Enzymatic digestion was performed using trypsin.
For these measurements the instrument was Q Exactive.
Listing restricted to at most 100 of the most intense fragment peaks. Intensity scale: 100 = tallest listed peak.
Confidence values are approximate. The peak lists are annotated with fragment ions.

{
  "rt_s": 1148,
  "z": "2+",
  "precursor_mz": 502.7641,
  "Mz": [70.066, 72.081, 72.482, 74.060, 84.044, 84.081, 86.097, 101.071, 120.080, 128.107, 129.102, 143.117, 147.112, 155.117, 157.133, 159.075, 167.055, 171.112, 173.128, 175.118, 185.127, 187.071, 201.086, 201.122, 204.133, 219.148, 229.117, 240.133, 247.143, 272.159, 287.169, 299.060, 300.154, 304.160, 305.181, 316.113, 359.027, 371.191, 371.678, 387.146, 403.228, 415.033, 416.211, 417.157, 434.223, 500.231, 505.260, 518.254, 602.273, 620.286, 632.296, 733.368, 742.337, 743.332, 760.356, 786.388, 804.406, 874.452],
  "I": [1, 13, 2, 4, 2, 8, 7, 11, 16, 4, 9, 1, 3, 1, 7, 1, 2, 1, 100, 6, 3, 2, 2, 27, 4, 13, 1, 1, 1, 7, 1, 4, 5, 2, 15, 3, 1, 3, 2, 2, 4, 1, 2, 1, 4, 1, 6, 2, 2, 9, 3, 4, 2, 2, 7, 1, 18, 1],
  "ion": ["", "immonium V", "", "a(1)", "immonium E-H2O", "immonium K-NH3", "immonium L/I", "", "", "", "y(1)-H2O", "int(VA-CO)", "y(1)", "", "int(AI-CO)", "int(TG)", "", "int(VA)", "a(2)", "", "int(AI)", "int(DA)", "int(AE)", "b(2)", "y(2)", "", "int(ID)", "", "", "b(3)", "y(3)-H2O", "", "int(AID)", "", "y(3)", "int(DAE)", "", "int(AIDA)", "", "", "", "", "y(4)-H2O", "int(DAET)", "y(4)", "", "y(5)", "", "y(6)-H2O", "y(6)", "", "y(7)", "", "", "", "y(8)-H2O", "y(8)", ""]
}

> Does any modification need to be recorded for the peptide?
No modification to report.

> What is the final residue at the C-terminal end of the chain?
K (lysine).

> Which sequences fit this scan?
TVAIDAETGK (firm)
Probable second peptide in the scan: FVQNDVER (2+, m/z 503.75): 175.118 -> y(1), 247.143 -> b(2), 304.160 -> y(2), 403.228 -> y(3), 518.254 -> y(4), 632.296 -> y(5), 760.356 -> y(6)